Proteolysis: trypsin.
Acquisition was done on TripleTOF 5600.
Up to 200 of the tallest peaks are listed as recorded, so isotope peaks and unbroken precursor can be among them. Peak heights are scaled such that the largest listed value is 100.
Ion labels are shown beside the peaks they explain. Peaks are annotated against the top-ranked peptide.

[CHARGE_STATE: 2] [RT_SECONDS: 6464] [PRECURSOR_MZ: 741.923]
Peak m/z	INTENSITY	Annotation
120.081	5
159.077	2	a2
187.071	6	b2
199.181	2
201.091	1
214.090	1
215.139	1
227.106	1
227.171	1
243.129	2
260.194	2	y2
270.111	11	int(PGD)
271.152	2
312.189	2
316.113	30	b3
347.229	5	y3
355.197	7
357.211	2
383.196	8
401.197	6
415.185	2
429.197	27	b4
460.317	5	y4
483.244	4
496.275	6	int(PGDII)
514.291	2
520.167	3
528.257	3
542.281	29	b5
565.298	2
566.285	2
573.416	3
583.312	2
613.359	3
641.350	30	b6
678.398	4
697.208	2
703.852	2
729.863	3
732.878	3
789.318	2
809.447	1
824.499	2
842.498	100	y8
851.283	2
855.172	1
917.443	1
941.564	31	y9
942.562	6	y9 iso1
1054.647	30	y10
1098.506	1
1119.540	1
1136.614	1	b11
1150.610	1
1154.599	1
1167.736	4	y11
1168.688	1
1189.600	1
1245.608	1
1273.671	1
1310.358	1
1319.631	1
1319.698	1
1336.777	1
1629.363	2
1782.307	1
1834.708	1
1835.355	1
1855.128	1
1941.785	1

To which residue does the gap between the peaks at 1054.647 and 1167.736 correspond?
With a residue mass of 113.084, leucine or isoleucine (L/I) matches the gap of 113.089.

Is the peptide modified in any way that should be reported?
No modifications to list.

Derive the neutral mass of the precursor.
M = (m/z − 1.00728) × 2 = 1481.831 Da.

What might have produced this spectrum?
1) DAEILVPGDIISIK (confident, 99%)

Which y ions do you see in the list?
y2, y3, y4, y8, y9, y10 and y11.

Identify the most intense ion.
The peak at m/z 842.498 is assigned to y8, which represents the last 8 residues (PGDIISIK), charge 1+.

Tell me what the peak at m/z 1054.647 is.
Peak m/z 1054.647 -> y10: the last 10 residues (LVPGDIISIK), charge 1+.

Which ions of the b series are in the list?
b2, b3, b4, b5, b6 and b11.